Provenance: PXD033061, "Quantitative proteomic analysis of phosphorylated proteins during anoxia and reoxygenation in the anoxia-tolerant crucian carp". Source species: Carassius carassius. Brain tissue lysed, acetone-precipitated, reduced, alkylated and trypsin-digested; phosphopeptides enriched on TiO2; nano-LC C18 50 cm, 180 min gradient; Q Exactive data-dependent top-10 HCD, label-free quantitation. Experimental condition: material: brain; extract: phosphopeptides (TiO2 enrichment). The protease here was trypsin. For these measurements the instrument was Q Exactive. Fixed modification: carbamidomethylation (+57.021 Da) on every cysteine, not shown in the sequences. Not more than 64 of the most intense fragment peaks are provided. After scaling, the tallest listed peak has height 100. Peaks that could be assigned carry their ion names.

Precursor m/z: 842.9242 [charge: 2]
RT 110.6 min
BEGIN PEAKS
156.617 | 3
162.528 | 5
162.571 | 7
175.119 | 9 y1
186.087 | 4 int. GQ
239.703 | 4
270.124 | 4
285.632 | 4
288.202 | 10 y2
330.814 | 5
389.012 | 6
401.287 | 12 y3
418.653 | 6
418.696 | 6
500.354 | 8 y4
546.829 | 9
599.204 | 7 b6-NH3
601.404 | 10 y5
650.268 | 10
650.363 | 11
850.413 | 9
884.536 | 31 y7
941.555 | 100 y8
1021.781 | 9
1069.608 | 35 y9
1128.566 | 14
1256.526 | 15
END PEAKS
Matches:
1. SDGQNNQGPWTVILR - almost certain, 99%
Modifications: none
Share of listed intensity explained: 64%
Cleavages seen: 8 of 14
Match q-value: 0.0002
Neutral mass: 1683.834 Da